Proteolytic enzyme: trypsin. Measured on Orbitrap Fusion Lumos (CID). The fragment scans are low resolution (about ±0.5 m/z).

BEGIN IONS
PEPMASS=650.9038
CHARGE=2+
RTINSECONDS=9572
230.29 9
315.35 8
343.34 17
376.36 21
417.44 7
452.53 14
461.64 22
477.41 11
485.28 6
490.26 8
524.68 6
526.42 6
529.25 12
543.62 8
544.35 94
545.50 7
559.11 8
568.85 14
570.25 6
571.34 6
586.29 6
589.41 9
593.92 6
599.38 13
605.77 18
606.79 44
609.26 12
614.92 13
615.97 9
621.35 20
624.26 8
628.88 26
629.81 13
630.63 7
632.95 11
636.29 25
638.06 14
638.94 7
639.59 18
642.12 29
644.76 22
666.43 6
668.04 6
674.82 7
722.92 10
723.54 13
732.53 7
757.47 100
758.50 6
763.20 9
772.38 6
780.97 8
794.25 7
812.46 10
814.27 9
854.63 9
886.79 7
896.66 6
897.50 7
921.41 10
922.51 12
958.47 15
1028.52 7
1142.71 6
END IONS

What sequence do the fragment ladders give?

In neutral form, the 2+ precursor at m/z 650.9038 has a mass of 1299.793 Da.

y series, C-terminal end first, starting from the mass of water plus a proton (19.018):
y1 376.36: +357.34 = K(+229.16)
y3 544.35: +167.99 = a gap that fits A + P (order open)
y5 772.38: +228.03 = a gap that fits D + L/I, or E + V, or M + P, or N + N (order open)
y6 958.47: +186.09 = W
What is left from the last y ion to MH+: 342.33 = L/I with the terminal +229.16

With a proton (1.007) as the starting point, the b ladder from the N-terminus reads:
b1 343.34: +342.33 = L/I with the terminal +229.16
b2 529.25: +185.91 = W
b4 757.47: +228.22 = a gap that fits D + L/I, or E + V, or M + P, or N + N (order open)
b5 854.63: +97.16 = P
From the last b ion up to MH+ less water: 428.16 = a gap that fits A + K(+229.16) (order open)

From b 854.63, y 376.36 and the neutral mass: 70.82 = A

The steps fix [TMT6plex]-LW{228.22}PAK[TMT6plex], where a mass stands for residues that they leave open. Each L may be isoleucine.

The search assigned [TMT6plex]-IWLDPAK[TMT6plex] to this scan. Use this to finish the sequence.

LD weighs 228.111, for the gap of 228.22.
Peptide mass: 1299.796 Da (calculated).

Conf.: 0.95
Peaks accounted for: {"757.47": "b4", "544.35": "y3", "642.12": "precursor-H2O 2+", "376.36": "y1", "343.34": "b1", "958.47": "y6", "529.25": "b2", "854.63": "b5", "315.35": "a1", "624.26": "b3-H2O", "897.50": "a6", "545.50": "y3 M+1", "758.50": "b4 M+1", "772.38": "y5", "526.42": "y3-H2O"}